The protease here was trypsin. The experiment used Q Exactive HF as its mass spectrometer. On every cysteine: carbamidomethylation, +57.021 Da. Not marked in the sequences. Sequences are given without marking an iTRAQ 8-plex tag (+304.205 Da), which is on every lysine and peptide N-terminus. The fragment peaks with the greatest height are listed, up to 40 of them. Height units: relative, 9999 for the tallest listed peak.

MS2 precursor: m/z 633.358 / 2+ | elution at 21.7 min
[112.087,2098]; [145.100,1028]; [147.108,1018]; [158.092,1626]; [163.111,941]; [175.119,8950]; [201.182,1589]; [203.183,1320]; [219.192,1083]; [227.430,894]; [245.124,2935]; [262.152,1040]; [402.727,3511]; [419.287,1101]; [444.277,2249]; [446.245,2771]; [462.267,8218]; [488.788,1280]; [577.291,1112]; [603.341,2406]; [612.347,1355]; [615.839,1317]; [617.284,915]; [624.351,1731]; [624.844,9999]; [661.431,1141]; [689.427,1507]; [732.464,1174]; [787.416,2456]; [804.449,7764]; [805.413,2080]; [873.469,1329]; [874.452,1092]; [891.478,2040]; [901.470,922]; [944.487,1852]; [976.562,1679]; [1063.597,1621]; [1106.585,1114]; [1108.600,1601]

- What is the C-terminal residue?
  Arginine, R.

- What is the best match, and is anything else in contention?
  RVEN(deam)SISR (confidence 99%)

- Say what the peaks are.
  [(112.087, "imm(R-NH3)"), (158.092, "y1-NH3"), (175.119, "y1"), (245.124, "y2-NH3"), (262.152, "y2"), (402.727, "b4 2+"), (446.245, "b5 2+"), (462.267, "y4"), (577.291, "y5"), (624.351, "prec-H2O 2+"), (624.844, "prec-NH3 2+"), (661.431, "a3"), (689.427, "b3"), (787.416, "b4-NH3"), (804.449, "b4"), (805.413, "y7"), (873.469, "b5-H2O"), (874.452, "b5-NH3"), (891.478, "b5")]

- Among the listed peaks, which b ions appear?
  b3, b4 and b5.